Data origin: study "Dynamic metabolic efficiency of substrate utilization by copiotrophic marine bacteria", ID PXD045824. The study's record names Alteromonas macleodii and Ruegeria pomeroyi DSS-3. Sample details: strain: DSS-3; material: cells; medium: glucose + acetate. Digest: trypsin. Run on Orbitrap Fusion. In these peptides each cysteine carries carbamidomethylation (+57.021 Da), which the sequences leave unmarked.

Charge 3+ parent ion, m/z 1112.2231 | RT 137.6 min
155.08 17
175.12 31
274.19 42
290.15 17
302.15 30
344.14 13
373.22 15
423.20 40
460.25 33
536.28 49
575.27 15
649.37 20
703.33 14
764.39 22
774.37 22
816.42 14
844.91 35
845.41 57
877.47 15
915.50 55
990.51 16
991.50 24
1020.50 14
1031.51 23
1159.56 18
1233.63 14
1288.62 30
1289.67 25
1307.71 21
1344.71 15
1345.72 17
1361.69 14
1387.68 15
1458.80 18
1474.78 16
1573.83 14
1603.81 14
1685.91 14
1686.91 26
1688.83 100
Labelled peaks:
y1 +R 175.12
y2 +D 290.15
y4 +AV 460.25
y5 +D 575.27
y6 +Q 703.33
y7 +L 816.42
y9 +SQ 1031.51
y10 +Q 1159.56
y11 +E 1288.62
y12 +V 1387.68
y15 +PGF 1688.83
y15(2+) 844.91
b8 774.37
b10 +FV 1020.50
int(PGF) 302.15
int(VED) 344.14
y15(2+) M+1 845.41
Likeliest peptide: LGFNGTPSFVVEDALVPGFVEQSQLQDAVDR (fairly confident)
Modifications: none | Chemical formula: C149H228N38O49 | Share of listed intensity explained: 48% | Bond coverage: 13 of 30 | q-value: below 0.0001 | Source protein: 27kDa outer membrane protein (SPOA0362, Q5LKL9) | Taxon: Ruegeria pomeroyi | Neutral mass: 3333.647 Da